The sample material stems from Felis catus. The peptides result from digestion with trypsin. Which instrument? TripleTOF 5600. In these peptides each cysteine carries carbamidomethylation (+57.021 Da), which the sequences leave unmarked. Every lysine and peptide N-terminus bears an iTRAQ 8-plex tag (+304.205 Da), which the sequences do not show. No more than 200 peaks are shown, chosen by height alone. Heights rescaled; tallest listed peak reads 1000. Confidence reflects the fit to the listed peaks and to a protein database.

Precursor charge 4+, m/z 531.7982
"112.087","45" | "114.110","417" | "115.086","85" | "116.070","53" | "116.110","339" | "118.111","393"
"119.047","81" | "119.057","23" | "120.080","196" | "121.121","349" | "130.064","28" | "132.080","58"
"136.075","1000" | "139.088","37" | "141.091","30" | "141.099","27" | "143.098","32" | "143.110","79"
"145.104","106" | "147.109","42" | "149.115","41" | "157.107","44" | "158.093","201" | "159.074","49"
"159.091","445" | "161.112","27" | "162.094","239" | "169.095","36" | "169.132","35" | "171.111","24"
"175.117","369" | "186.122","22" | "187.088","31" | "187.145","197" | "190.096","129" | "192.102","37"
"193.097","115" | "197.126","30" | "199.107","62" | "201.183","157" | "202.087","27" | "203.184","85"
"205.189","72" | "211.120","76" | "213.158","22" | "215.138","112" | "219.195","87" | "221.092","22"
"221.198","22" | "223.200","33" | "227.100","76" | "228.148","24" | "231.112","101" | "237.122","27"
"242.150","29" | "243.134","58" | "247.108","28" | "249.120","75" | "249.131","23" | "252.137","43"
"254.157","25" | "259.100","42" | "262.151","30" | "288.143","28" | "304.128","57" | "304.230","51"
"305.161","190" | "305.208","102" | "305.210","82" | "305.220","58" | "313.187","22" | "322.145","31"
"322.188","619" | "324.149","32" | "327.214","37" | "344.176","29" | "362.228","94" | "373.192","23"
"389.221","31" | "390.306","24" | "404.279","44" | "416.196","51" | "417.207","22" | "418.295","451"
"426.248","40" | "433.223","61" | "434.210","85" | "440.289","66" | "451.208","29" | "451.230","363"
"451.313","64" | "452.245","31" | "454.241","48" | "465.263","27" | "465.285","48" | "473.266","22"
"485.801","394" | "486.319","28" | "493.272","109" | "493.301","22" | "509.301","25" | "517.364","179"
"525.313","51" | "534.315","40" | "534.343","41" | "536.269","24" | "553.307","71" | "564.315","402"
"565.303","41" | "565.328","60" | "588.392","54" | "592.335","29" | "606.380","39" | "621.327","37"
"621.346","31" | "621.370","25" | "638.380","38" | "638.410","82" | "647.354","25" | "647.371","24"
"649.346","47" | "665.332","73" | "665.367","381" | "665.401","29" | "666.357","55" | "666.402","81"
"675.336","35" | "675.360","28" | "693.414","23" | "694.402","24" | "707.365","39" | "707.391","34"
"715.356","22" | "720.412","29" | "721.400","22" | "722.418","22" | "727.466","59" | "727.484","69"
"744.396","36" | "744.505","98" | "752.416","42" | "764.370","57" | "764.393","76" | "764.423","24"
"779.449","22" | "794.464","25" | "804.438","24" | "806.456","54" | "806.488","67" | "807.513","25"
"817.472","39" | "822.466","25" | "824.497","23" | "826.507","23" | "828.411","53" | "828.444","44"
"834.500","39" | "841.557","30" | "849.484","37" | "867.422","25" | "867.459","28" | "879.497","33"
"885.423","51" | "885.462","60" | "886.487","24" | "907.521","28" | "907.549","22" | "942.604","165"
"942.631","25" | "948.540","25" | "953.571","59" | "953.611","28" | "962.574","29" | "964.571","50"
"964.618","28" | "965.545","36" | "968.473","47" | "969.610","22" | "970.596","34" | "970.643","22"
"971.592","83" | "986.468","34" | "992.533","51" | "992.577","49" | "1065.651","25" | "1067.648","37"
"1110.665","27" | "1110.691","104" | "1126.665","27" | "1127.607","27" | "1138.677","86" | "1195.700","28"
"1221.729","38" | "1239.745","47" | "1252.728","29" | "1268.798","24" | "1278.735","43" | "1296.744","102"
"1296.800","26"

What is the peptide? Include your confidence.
{"LVARPEPATGYTLEFR": 0.99}

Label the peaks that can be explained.
y1 at 175.117, y2 at 322.188, y3 at 451.230, y4 at 564.315, y5 at 665.367, y6 at 828.411, y7 at 885.462, b1 at 418.295, b2 at 517.364, b3 at 588.392, b4 at 744.505, b5 at 841.557, b6 at 970.596, b6²⁺ at 485.801, b7 at 1067.648, b8 at 1138.677, b9 at 1239.745, b10 at 1296.744, y1-H2O at 157.107, y1-NH3 at 158.093, y2-NH3 at 305.161, y3-H2O at 433.223, y3-NH3 at 434.210, y5-H2O at 647.354, y7-H2O at 867.422, y8-H2O at 968.473, b4-NH3 at 727.484, b6-NH3 at 953.571, b7-H2O²⁺ at 525.313, b9-H2O at 1221.729, b10-H2O at 1278.735, b11-H2O²⁺ at 721.400, a1 at 390.306, a6 at 942.604, a8 at 1110.691, int. TG at 159.074, int. PA at 169.095, int. VA at 171.111, int. TL-CO at 187.145, int. GY-CO at 193.097, int. TL-H2O at 197.126, int. PE-CO at 199.107, int. TL at 215.138, int. GY at 221.092, int. PE at 227.100, int. LE at 243.134, int. VAR at 327.214, int. ARPE at 454.241, R-NH3 immonium at 112.087, Y immonium at 136.075, whole tag at 305.210, reporter at 114.110, reporter at 116.110, reporter at 118.111, reporter at 121.121

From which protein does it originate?
Fascin (FSCN1, A0ABI7WIB7), residues 202 to 217.